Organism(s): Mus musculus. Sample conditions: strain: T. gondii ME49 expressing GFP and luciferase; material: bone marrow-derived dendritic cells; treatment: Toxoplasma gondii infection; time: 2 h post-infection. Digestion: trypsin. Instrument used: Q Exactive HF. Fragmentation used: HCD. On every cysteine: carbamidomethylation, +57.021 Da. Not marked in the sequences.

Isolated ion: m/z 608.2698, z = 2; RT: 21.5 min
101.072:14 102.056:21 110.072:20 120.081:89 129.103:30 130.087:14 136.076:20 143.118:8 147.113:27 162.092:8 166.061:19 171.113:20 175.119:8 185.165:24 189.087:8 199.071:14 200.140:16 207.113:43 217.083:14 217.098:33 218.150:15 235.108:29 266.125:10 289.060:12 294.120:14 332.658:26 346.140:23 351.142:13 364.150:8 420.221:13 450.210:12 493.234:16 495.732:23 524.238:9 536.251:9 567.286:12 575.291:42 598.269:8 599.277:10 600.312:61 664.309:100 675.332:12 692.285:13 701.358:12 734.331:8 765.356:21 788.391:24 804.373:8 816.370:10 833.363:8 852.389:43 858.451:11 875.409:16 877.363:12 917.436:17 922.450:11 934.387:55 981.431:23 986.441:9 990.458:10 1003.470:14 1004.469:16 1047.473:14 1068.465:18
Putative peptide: FSESTPM(ox)GTSR
Reliability: confident, 99%
Other possibilities: none
Modifications: oxidation on M7 | Protein match: Formin-like protein 1 (Fmnl1, Q9JL26) | Residues: 446-456 | Organism: Mus musculus | Observed mass: 1214.525 Da
Peaks accounted for:
* 664.309 = y6
* 120.081 = Imm-F
* 600.312 = y6-CH4SO
* 852.389 = y8
* 207.113 = a2
* 217.098 = b2-H2O
* 235.108 = b2
* 332.658 = y6^2
* 788.391 = y8-CH4SO
* 346.140 = b3-H2O
* 981.431 = y9
* 765.356 = y7
* 102.056 = Imm-E
* 1068.465 = y10
* 917.436 = y9-CH4SO
* 1004.469 = y10-CH4SO
* 420.221 = y4
* 701.358 = y7-CH4SO
* 175.119 = y1
* 364.150 = b3